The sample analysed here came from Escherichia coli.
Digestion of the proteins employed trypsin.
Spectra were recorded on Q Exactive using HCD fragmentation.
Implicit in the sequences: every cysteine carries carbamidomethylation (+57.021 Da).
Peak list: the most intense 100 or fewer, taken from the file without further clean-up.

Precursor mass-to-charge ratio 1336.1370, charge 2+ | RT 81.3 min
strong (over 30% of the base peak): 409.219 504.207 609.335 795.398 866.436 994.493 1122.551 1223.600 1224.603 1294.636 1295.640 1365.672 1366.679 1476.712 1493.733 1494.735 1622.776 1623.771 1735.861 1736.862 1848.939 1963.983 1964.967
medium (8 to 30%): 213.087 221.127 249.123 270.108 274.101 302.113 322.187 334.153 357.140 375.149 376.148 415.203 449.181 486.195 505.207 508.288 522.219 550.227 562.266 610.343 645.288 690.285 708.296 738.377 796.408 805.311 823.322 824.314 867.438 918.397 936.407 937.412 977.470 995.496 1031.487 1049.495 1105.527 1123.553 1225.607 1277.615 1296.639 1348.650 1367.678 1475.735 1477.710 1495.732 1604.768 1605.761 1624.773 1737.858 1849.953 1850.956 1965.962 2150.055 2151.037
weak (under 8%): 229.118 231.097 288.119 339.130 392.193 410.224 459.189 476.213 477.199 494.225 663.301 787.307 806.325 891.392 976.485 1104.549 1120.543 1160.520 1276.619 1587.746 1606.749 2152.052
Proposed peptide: SGETFWDLLEQAATQQAGETVSFR (0.99)
Modified residues: none
Molecular formula: C117H175N31O41
Calculated mass: 2670.2562 Da
Error: +1.2 ppm
Neutral mass: 2670.259 Da
Residues whose order the peaks leave open: S1-E3, F23-R24
Explained peaks: {"213.087": "internal-ET-18", "221.127": "internal-TF-28", "229.118": "internal-DL", "231.097": "internal-ET", "249.123": "internal-TF", "270.108": "internal-GET-18", "274.101": "b3", "288.119": "internal-GET", "302.113": "internal-WD", "322.187": "y2", "334.153": "internal-FW", "357.140": "b4-18", "375.149": "b4", "392.193": "y3-17", "409.219": "y3", "410.224": "y3 iso1", "449.181": "internal-FWD", "494.225": "a5", "504.207": "b5-18", "505.207": "b5-18 iso1", "508.288": "y4", "522.219": "b5", "550.227": "internal-TFWD", "562.266": "internal-FWDL", "609.335": "y5", "610.343": "y5 iso1", "690.285": "b6-18", "708.296": "b6", "738.377": "y6", "795.398": "y7", "796.408": "y7 iso1", "805.311": "b7-18", "823.322": "b7", "866.436": "y8", "867.438": "y8 iso1", "918.397": "b8-18", "936.407": "b8", "937.412": "b8 iso1", "976.485": "y9-18", "977.470": "y9-17", "994.493": "y9", "995.496": "y9 iso1", "1031.487": "b9-18", "1049.495": "b9", "1104.549": "y10-18", "1105.527": "y10-17", "1122.551": "y10", "1123.553": "y10 iso1", "1160.520": "b10-18", "1223.600": "y11", "1224.603": "y11 iso1", "1225.607": "y11 iso2", "1276.619": "y12-18", "1277.615": "y12-17", "1294.636": "y12", "1295.640": "y12 iso1", "1296.639": "y12 iso2", "1348.650": "y13-17", "1365.672": "y13", "1366.679": "y13 iso1", "1367.678": "y13 iso2", "1476.712": "y14-17", "1477.710": "y14-17 iso1", "1493.733": "y14", "1494.735": "y14 iso1", "1495.732": "y14 iso2", "1604.768": "y15-18", "1605.761": "y15-18 iso1", "1622.776": "y15", "1623.771": "y15 iso1", "1624.773": "y15 iso2", "1735.861": "y16", "1736.862": "y16 iso1", "1737.858": "y16 iso2", "1848.939": "y17", "1849.953": "y17 iso1", "1850.956": "y17 iso2", "1963.983": "y18", "2150.055": "y19"}